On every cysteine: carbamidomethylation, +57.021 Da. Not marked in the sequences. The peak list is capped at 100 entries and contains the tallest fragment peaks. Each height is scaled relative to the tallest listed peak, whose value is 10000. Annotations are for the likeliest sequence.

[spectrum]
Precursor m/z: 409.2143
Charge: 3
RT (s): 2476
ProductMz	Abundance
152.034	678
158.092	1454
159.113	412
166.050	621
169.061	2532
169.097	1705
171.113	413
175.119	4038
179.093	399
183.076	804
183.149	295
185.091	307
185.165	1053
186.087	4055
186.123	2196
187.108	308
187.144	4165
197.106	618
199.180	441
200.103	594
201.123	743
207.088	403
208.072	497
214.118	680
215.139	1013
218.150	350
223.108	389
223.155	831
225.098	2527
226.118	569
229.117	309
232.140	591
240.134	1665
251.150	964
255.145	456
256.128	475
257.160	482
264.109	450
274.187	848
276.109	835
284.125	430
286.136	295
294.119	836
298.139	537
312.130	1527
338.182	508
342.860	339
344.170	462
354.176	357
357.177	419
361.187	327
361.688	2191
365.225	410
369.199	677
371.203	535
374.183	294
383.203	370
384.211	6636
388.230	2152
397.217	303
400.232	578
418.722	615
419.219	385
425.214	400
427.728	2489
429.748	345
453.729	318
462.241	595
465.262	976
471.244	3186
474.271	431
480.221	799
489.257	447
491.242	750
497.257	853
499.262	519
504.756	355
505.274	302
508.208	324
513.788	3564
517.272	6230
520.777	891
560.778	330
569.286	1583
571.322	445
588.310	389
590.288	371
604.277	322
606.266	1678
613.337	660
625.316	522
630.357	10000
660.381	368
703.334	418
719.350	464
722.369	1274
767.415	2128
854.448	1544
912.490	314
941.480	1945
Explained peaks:
  175.119 y(1)
  274.187 y(2)
  388.230 y(3)
  517.272 y(4)
  630.357 y(5)
  767.415 y(6)
  384.211 y(6)²⁺
  854.448 y(7)
  427.728 y(7)²⁺
  941.480 y(8)
  471.244 y(8)²⁺
  520.777 y(9)²⁺
  186.087 b(2)
  371.203 y(3)-NH3
  499.262 y(4)-H2O
  418.722 y(7)-H2O²⁺
  419.219 y(7)-NH3²⁺
  462.241 y(8)-H2O²⁺
  569.286 y(10)-NH3²⁺
  169.061 b(2)-NH3
  354.176 b(4)-H2O
  158.092 a(2)
  257.160 a(3)
  159.113 VS-CO internal
  169.097 VS-H2O internal
  186.123 NV-CO internal
  187.108 VS internal
  207.088 SH-H2O internal
  214.118 NV internal
  223.155 HL-CO internal
  225.098 SH internal
  251.150 HL internal
  294.119 SSH-H2O internal
  312.130 SSH internal
  338.182 SHL internal
  357.177 LEN internal
  425.214 SSHL internal
Peptide candidates:
  ANVSSHLENVR: 99%
Error: -0.0 ppm | Bonds covered: 9 of 10 | From protein: Lipoprotein (SPO1274, Q5LTY6) | Protein's organism: Ruegeria pomeroyi | Precursor neutral mass: 1224.621 Da | Residues whose order the peaks leave open: A1-N2

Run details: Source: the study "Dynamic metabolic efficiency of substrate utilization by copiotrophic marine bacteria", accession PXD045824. The study's record names Alteromonas macleodii and Ruegeria pomeroyi DSS-3. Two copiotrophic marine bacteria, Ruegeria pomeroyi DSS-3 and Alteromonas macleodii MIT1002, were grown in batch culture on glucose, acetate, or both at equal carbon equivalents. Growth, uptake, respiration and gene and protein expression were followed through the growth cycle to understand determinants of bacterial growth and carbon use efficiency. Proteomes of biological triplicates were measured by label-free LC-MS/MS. Conditions of this sample: strain: DSS-3; material: cells; medium: glucose + acetate. Enzyme used for proteolysis: trypsin. MS/MS acquired on Orbitrap Fusion.